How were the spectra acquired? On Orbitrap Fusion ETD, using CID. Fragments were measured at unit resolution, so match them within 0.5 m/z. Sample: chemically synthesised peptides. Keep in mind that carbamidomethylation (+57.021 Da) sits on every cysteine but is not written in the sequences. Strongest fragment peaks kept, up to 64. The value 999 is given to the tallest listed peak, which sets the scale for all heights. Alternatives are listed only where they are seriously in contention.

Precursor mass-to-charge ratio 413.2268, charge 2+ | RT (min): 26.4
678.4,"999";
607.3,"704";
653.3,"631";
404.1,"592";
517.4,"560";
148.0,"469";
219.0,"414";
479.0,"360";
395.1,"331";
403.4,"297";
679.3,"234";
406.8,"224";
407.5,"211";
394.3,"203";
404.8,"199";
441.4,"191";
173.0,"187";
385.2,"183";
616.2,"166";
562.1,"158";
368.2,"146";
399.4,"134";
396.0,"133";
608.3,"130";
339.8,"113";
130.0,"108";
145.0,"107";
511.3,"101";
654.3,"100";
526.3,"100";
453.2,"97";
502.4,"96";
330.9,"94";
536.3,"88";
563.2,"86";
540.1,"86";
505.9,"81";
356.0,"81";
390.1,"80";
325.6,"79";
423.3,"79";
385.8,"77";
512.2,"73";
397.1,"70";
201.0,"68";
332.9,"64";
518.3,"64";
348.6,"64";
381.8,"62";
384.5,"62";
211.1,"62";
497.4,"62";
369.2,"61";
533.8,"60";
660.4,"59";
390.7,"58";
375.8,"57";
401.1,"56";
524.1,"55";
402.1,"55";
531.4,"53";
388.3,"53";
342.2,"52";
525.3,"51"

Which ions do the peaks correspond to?
130.0 [y1-H2O] | 145.0 [a2] | 148.0 [y1] | 173.0 [b2] | 201.0 [y2-H2O] | 219.0 [y2] | 385.2 [y4-H2O] | 404.1 [precursor-H2O++] | 423.3 [b4] | 536.3 [b5] | 540.1 [y5] | 607.3 [b6] | 608.3 [b6 13C] | 653.3 [y6] | 654.3 [y6 13C] | 660.4 [b7-H2O] | 678.4 [b7] | 679.3 [b7 13C]

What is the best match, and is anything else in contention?
1. TALHLAAE 99%